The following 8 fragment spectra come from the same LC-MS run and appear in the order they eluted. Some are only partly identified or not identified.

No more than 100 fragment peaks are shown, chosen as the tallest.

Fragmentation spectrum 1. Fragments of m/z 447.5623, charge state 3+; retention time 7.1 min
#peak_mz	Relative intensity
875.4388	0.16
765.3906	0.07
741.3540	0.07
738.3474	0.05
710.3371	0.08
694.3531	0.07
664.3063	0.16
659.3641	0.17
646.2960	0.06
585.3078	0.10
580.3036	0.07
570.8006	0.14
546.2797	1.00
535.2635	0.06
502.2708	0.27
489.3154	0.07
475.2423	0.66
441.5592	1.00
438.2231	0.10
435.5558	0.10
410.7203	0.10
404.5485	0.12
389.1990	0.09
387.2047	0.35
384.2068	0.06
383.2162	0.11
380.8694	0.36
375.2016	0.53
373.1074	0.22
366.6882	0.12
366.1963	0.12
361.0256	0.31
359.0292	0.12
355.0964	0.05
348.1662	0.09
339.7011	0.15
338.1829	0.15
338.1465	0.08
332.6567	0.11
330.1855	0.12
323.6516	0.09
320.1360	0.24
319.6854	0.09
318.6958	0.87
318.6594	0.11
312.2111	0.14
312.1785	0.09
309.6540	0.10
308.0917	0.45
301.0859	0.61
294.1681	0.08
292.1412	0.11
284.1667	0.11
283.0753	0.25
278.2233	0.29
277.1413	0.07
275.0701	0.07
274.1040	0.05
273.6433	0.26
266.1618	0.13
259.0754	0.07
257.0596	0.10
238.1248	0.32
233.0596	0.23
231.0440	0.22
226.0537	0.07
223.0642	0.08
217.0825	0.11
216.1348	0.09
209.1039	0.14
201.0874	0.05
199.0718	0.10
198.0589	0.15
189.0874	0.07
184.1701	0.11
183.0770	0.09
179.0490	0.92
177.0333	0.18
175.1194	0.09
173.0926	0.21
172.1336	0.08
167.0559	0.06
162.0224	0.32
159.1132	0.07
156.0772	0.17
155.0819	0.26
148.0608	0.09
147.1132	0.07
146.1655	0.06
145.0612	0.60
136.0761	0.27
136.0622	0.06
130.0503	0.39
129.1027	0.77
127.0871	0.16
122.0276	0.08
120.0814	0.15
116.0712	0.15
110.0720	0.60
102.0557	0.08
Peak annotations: 338.1829 y2 +RY, 475.2423 y3 +H, 238.1248 y3++, 546.2797 y4 +A, 273.6433 y4++, 659.3641 y5 +I, 330.1855 y5++, 875.4388 y7 +SE, 438.2231 y7++, 502.2708 y8++ +K, 570.8006 y9++ +H, 380.8694 y9+++, 404.5485 y10+++ +A, 201.0874 b2 +EA, 338.1465 b3 +H, 277.1413 b5++ +KS, 580.3036 b10++, 183.0770 b2-H2O, 320.1360 b3-H2O, 535.2635 b5-H2O, 664.3063 b6-H2O, 332.6567 b6-H2O++, 389.1990 b7-H2O++, 102.0557 a1, 173.0926 a2, 441.5592 precursor-H2O+++, 110.0720 imm H, 136.0761 imm Y
Hits:
- EAHKSEIAHRY	0.90
Formula: C58H89N19O18; Intensity explained: 35%

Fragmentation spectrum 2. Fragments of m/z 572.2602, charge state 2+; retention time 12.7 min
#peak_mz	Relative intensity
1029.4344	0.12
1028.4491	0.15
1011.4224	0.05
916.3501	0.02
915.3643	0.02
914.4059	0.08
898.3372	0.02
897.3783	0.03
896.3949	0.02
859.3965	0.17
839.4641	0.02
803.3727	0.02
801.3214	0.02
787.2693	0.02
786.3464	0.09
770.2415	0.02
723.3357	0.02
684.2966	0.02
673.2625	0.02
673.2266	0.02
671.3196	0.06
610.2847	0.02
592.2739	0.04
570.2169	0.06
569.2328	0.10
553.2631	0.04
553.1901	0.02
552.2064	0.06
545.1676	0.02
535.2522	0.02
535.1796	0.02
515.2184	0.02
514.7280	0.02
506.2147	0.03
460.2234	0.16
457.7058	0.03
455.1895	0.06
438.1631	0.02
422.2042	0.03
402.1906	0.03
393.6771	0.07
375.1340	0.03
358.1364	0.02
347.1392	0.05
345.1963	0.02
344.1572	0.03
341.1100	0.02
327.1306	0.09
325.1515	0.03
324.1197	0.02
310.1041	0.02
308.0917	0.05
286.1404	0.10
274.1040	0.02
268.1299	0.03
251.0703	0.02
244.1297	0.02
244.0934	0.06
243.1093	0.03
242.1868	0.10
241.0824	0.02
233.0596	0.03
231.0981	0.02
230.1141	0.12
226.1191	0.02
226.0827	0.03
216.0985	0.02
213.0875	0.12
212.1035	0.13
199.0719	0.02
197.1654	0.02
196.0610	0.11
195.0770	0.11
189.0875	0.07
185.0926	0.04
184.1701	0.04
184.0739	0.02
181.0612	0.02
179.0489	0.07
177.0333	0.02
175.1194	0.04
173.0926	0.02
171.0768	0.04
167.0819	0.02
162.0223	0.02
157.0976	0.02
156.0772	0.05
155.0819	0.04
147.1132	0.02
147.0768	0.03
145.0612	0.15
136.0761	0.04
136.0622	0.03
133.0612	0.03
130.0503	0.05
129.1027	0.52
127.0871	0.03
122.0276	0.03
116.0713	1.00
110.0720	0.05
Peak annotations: 116.0713 y1 +P, 230.1141 y2 +N, 684.2966 y6, 242.1868 b2 +IK, 345.1963 b3 +C, 460.2234 b4 +D, 671.3196 b6 +PN, 786.3464 b7 +D, 393.6771 b7++, 914.4059 b8 +Q, 457.7058 b8++, 1028.4491 b9 +N, 514.7280 b9++, 212.1035 y2-H2O, 213.0875 y2-NH3, 455.1895 y4-H2O, 569.2328 y5-H2O, 570.2169 y5-NH3, 896.3949 b8-H2O, 897.3783 b8-NH3, 1011.4224 b9-NH3, 506.2147 b9-NH3++, 216.0985 DQ-CO internal, 243.1093 QN internal, 244.0934 DQ internal, 327.1306 DPN internal, 347.1392 KCD internal, 358.1364 NDQ internal
Hits:
- IKCDPNDQNP	0.98
Formula: C46H74N14O18S; Intensity explained: 48%; Species: Mus musculus

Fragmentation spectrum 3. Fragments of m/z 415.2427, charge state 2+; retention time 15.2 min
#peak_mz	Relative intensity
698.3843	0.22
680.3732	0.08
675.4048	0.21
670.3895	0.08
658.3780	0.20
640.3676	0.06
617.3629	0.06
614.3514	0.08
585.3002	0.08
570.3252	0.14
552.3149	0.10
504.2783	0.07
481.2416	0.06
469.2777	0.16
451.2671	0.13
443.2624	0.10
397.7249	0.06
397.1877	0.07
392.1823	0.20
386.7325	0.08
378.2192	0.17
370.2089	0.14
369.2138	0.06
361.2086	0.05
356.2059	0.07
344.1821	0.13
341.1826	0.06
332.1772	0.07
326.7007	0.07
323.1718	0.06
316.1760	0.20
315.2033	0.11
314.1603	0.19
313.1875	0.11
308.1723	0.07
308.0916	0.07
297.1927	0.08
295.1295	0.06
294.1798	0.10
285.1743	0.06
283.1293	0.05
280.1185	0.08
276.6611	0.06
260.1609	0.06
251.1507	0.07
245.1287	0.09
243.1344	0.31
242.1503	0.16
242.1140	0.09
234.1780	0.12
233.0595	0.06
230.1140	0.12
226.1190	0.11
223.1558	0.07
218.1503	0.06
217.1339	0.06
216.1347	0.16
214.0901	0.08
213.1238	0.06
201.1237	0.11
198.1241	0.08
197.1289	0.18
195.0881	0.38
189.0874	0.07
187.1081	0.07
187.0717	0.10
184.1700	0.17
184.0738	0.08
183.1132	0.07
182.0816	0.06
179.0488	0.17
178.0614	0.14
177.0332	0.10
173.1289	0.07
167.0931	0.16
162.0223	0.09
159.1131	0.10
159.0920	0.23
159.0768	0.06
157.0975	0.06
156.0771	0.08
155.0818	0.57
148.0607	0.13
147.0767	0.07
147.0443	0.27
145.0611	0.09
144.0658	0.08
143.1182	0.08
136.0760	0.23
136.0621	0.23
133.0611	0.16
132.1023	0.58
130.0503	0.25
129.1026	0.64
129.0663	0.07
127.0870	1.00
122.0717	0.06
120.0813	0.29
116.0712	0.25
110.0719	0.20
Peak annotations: 132.1023 y1 +L, 260.1609 y2 +Q, 361.2086 y3 +T, 675.4048 y6 +SKV, 386.7325 y7++ +P, 155.0818 b2 +GP, 242.1140 b3 +S, 370.2089 b4 +K, 469.2777 b5 +V, 570.3252 b6 +T, 698.3843 b7 +Q, 242.1503 y2-H2O, 243.1344 y2-NH3, 344.1821 y3-NH3, 658.3780 y6-NH3, 378.2192 y7-NH3++, 451.2671 b5-H2O, 552.3149 b6-H2O, 276.6611 b6-H2O++, 680.3732 b7-H2O, 341.1826 b7-NH3++, 127.0870 a2, 670.3895 a7, 297.1927 SKV-H2O internal, 313.1875 PSK internal, 315.2033 SKV internal
Hits:
- GPSKVTQL	0.98
Formula: C36H64N10O12; Intensity explained: 37%; Species: Mus musculus

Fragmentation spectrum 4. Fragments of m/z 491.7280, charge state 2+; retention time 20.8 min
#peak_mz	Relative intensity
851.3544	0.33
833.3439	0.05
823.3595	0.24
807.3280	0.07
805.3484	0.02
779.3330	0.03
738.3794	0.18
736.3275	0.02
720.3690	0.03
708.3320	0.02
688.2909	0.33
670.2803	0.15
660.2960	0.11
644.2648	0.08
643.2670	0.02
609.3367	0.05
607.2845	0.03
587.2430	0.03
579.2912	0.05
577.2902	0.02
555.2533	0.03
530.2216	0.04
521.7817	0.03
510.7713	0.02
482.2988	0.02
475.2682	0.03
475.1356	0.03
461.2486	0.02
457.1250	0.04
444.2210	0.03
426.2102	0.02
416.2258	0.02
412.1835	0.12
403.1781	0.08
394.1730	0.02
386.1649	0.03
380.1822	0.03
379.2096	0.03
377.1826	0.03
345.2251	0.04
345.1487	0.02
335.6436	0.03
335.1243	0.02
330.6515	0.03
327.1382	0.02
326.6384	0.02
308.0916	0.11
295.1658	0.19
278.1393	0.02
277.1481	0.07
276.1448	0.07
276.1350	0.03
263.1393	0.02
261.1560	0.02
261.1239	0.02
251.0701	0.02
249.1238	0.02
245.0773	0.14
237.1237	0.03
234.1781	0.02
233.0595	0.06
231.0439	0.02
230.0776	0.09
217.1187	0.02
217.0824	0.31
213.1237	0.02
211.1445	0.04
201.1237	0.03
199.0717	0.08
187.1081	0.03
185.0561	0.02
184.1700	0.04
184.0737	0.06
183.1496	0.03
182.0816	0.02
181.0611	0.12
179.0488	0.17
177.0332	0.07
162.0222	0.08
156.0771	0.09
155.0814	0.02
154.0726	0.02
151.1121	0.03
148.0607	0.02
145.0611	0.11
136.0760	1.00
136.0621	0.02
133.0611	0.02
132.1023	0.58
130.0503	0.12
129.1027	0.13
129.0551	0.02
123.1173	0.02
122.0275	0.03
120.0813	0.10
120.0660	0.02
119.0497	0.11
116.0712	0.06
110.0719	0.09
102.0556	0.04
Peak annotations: 132.1023 y1 +L, 295.1658 y2 +Y, 609.3367 y5 +RGT, 738.3794 y6 +E, 245.0773 b2 +DE, 530.2216 b4 +ER, 587.2430 b5 +G, 688.2909 b6 +T, 851.3544 b7 +Y, 720.3690 y6-H2O, 670.2803 b6-H2O, 335.6436 b6-H2O++, 833.3439 b7-H2O, 217.0824 a2, 660.2960 a6, 823.3595 a7, 444.2210 ERGT internal, 102.0556 imm E, 136.0760 imm Y
Hits:
- DEERGTYL	0.90
Formula: C41H63N11O17; Intensity explained: 52%; Species: Mus musculus

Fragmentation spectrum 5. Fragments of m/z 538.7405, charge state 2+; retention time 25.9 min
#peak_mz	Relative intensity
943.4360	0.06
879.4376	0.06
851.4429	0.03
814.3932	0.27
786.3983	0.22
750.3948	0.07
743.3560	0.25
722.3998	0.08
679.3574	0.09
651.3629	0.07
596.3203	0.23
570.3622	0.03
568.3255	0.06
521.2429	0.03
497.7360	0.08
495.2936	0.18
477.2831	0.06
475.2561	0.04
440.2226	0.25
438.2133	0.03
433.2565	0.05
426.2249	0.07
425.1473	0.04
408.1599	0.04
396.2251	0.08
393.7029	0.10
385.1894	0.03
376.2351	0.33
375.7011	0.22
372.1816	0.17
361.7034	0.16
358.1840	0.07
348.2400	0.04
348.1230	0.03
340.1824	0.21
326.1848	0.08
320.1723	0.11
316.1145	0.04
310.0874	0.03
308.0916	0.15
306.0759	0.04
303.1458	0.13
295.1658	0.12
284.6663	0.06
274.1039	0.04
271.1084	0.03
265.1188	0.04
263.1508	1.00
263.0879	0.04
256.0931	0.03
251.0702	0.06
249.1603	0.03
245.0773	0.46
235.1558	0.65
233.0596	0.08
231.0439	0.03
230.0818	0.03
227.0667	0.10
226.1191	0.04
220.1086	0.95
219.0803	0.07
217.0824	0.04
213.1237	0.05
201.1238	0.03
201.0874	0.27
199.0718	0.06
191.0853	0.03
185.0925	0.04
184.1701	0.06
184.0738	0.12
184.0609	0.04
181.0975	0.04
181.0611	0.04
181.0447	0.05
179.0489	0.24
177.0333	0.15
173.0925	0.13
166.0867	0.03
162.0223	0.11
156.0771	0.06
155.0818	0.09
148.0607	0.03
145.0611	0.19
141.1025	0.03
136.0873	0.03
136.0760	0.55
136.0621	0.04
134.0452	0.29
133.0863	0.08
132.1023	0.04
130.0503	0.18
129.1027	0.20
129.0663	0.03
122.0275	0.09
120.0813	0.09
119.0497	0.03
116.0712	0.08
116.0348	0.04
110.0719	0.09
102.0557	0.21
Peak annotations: 134.0452 y1 +D, 263.0879 y2 +E, 320.1723 b2 +YR, 433.2565 b3 +L, 596.3203 b4 +Y, 743.3560 b5 +M(ox), 372.1816 b5++, 814.3932 b6 +A, 943.4360 b7 +E, 116.0348 y1-H2O, 245.0773 y2-H2O, 316.1145 y3-H2O, 303.1458 b2-NH3, 679.3574 b5-CH4SO, 750.3948 b6-CH4SO, 879.4376 b7-CH4SO, 568.3255 a4, 786.3983 a6, 348.1230 M(ox)AE internal, 102.0557 imm E, 136.0760 imm Y
Hits:
- YRLYM(ox)AED	0.95
Formula: C47H69N11O16S; Intensity explained: 28%; Species: Mus musculus

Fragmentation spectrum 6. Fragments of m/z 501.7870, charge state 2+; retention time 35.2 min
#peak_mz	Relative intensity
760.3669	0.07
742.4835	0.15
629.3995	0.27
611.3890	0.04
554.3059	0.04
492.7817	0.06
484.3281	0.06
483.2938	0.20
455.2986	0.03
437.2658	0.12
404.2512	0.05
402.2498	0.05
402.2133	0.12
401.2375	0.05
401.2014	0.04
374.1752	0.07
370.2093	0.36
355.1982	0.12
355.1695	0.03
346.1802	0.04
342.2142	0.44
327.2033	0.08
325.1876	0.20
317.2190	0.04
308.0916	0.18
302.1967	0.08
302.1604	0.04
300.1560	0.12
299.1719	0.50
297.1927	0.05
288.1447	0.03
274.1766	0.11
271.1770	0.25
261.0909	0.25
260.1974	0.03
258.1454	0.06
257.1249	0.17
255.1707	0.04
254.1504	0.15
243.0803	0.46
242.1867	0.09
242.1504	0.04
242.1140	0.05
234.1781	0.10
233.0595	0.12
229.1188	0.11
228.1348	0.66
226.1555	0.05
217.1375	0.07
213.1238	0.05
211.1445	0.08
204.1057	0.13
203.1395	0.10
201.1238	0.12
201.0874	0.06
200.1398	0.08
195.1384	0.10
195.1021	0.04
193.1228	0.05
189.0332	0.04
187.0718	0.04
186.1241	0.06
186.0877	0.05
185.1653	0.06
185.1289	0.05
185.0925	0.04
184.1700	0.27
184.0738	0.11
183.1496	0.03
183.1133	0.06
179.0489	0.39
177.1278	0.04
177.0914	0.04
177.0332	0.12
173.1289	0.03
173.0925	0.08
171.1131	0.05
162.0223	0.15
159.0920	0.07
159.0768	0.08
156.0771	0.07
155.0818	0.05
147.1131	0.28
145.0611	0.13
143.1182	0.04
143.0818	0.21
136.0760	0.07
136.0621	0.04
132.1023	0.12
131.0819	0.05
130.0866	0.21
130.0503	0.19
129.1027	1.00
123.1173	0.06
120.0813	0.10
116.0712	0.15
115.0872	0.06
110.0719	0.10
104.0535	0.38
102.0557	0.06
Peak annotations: nothing assigned
Hits: no confident match

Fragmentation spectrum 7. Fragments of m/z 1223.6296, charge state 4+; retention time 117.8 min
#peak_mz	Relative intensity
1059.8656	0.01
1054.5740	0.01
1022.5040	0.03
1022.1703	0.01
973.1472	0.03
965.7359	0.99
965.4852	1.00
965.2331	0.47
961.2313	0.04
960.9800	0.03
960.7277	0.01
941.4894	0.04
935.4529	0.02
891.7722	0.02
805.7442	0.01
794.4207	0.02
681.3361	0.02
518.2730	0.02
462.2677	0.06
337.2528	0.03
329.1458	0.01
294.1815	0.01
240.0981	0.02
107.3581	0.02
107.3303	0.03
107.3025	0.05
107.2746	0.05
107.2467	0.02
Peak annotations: nothing assigned
Hits: none found

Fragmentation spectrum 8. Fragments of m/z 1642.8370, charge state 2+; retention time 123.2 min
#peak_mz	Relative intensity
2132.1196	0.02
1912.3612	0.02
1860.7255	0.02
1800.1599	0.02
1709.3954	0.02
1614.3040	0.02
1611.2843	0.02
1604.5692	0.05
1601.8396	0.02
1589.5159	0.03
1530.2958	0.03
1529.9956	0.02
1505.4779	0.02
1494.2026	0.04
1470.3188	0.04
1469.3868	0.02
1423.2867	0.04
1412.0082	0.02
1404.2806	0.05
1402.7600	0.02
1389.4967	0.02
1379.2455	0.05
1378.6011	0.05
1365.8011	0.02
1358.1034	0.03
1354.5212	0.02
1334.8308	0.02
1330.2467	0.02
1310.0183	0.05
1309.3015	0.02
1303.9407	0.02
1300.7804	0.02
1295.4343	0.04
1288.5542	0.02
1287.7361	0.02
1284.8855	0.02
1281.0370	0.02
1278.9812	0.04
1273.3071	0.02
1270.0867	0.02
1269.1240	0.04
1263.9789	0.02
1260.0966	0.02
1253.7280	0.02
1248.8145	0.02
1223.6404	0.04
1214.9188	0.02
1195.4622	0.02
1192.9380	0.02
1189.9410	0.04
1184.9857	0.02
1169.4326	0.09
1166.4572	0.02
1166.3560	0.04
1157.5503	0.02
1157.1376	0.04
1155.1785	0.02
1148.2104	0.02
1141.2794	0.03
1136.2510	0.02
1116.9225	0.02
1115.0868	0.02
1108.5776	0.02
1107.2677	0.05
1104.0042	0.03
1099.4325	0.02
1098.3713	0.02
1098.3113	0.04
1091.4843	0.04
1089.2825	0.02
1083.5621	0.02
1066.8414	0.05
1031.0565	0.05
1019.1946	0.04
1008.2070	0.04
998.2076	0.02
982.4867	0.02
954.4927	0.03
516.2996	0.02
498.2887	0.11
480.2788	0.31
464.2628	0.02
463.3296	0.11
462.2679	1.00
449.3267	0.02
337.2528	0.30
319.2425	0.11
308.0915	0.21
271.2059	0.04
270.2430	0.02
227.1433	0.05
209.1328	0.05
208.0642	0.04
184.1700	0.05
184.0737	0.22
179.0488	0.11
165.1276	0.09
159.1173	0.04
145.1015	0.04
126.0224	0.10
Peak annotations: nothing assigned
Hits: not identified

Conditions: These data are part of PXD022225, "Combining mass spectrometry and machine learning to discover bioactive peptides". The sample was sourced from Mus musculus. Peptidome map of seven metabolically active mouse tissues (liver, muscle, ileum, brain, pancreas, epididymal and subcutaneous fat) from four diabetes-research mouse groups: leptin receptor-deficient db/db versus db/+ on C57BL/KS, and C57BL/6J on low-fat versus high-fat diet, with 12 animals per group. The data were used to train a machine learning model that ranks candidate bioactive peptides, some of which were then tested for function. Sample conditions: material: liver; strain: C57BL/KS; genotype: Lepr db/+; health: lean control; time: age 15 weeks. No protease was used to prepare these peptides. The experiment used HCD for fragmentation.